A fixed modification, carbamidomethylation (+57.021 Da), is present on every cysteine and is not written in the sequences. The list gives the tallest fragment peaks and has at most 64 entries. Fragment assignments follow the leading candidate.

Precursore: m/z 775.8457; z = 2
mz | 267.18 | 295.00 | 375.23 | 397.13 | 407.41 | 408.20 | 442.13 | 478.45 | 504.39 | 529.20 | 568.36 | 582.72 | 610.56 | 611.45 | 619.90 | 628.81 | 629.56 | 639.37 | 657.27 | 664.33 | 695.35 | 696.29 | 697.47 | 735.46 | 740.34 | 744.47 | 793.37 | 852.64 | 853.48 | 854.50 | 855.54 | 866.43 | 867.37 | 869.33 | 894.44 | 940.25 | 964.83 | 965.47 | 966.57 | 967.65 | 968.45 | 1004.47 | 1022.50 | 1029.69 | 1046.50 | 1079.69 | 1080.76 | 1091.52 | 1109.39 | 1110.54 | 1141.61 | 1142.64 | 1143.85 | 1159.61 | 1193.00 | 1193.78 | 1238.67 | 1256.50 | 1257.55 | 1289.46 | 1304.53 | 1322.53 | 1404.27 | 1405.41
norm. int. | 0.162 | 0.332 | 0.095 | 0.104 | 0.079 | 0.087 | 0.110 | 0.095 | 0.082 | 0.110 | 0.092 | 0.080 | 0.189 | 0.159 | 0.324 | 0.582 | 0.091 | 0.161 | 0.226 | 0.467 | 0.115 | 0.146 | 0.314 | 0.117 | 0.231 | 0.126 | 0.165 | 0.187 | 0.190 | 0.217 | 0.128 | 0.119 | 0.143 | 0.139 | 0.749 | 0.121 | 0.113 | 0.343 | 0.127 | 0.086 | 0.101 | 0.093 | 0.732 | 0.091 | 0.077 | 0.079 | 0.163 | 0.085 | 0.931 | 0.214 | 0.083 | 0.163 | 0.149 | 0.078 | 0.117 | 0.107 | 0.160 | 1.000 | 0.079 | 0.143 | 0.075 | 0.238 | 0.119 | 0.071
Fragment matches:
- a2, 267.18
- b2, 295.00
- y3, 375.23
- y6^2, 397.13
- b3, 442.13
- y4, 504.39
- b4, 529.20
- b5-18, 568.36
- y11-18^2, 619.90
- y11^2, 628.81
- b6-18, 639.37
- b6, 657.27
- y5, 664.33
- b7-18, 740.34
- y6, 793.37
- b8-18, 869.33
- y7, 894.44
- y8, 965.47
- y8 M+1, 966.57
- y9-18, 1004.47
- y9, 1022.50
- y10-18, 1091.52
- y10, 1109.39
- y10 M+1, 1110.54
- b10-17, 1159.61
- y11, 1256.50
- y11 M+1, 1257.55
- b11, 1289.46
Likeliest peptide: FFFSGATECELDK, 99%
PTMs: only the fixed ones | Elemental formula: C70H99N15O23S | Explained intensity: 63% | Backbone bonds with an ion: 10 of 12 | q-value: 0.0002 | Organism: Bacillus subtilis | Neutral mass: 1549.677 Da | Residues the ladder does not order: D12-K13

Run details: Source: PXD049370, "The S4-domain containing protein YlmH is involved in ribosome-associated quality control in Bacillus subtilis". Species of origin: Bacillus subtilis subsp. subtilis str. 168. Proteins were digested with trypsin. The spectra were recorded on Q Exactive Plus. Expect fragment mass errors of up to 0.5 m/z.